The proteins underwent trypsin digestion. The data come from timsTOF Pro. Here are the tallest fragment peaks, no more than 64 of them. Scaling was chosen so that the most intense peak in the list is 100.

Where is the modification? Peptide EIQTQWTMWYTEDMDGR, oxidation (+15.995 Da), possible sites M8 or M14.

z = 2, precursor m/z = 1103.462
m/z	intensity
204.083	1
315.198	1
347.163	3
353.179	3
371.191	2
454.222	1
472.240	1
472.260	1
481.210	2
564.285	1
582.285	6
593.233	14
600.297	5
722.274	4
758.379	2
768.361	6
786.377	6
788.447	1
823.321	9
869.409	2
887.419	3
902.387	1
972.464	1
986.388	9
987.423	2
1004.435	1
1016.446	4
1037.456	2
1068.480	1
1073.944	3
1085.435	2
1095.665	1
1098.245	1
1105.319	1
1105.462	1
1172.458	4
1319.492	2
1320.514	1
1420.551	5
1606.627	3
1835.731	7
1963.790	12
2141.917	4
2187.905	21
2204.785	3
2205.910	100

Judged by y5 at 593.233, y7 at 823.321 and y8 at 986.388, the fit is to M8 and not to M14. M8 is the site: EIQTQWTM[+15.9949]WYTEDMDGR.

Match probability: 0.99
Annotation: 347.163 is y3, 593.233 is y5, 722.274 is y6, 823.321 is y7, 986.388 is y8, 1172.458 is y9, 1319.492 is y10, 1420.551 is y11, 1606.627 is y12, 1835.731 is y14, 1963.790 is y15, 371.191 is b3, 472.240 is b4, 600.297 is b5, 786.377 is b6, 887.419 is b7, 353.179 is b3-H2O, 454.222 is b4-H2O, 582.285 is b5-H2O, 768.361 is b6-H2O, 869.409 is b7-H2O, 1016.446 is b8-H2O, 758.379 is a6, 2205.910 is prec